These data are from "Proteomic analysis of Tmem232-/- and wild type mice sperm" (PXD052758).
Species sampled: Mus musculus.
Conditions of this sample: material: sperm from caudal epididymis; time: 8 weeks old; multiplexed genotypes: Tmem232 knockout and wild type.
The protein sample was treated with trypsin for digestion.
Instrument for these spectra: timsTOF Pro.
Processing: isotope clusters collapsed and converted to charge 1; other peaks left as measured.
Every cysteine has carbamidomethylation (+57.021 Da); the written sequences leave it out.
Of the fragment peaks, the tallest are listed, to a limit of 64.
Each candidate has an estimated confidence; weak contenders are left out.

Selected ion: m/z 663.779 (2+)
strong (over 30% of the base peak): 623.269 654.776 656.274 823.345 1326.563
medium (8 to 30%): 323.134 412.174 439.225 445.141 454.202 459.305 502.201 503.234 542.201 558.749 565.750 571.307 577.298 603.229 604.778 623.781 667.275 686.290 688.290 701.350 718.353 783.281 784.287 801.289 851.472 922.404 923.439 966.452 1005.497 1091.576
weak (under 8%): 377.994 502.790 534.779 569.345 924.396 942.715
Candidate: EQM[Oxidation]VHCSYTR, probability 0.99
PTMs: oxidation on M3
Molecular formula: C53H83N17O19S2
Theoretical neutral mass: 1325.5493 Da
Bond coverage: 5 of 9
Protein: Lymphocyte antigen 6 complex locus protein G5c (Ly6g5c, Q8K1T5)
Position in protein: 110-119
Peak identities: y6++ = 412.174; y3 = 439.225; prec-H2O++ = 654.776; y5 = 686.290; b6-H2O = 783.281; b6 = 801.289; y6 = 823.345; y7 = 922.404